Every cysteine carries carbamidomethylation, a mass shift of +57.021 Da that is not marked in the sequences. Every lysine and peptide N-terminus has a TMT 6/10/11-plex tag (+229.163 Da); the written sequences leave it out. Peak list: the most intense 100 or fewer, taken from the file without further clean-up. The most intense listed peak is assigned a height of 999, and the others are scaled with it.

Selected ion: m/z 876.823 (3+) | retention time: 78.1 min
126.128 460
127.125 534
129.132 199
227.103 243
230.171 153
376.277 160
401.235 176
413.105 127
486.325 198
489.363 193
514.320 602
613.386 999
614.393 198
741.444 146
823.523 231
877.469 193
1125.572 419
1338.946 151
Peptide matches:
1) NGLVPIVEPEILPDGDHDLK, probability 90%
Modifications: only the fixed ones
Protein match: Fructose-bisphosphate aldolase B (aldob, Q8JH71)
Location: 181-200
Protein's organism: Danio rerio
Neutral mass: 2627.447 Da
Cleavage: one end was not made by the enzyme
Residues the ladder does not order: N1-G2, P5-I6, V7-L12, P13-D16, H17-D18
Annotation: 126.13 (reporter ion) | 127.13 (reporter ion) | 129.13 (reporter ion) | 227.10 (int(EP)) | 230.17 (intact tag) | 376.28 (y1) | 401.24 (b2) | 486.33 (a3) | 489.36 (y2) | 514.32 (b3) | 613.39 (b4) | 614.39 (b4 iso1) | 741.44 (y4) | 823.52 (b6) | 1125.57 (y8)

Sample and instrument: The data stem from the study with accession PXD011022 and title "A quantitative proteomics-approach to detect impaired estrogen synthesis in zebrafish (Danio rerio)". The specimen is from Danio rerio. Experimental condition: material: liver; time: 21 days exposure. The proteins underwent trypsin digestion. The mass spectrometer was Q Exactive.